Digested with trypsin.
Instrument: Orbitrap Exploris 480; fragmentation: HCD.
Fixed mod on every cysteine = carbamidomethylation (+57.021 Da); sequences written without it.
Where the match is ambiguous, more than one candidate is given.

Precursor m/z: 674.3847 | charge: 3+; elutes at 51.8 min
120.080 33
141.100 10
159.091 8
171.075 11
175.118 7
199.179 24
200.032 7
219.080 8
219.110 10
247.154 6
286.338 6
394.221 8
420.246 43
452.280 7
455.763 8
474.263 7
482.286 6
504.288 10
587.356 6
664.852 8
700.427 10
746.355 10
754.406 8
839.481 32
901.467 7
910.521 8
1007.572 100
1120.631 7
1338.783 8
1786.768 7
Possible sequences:
#1 LLDNGAVAFIPAPFIHAVR - 90%
Formula: C96H149N25O23; Calculated monoisotopic mass: 2020.1258 Da; Matched intensity: 71%; Stretches of unproven order: L1-V7, P13-I15, H16-V18
Ions assigned:
120.080 → imm(F)
175.118 → y1
199.179 → a2
219.110 → internal-AF
420.246 → y7^2
455.763 → y8^2
482.286 → y4
504.288 → y9^2
754.406 → b8
839.481 → y7
901.467 → b9
910.521 → y8
1007.572 → y9
1338.783 → y12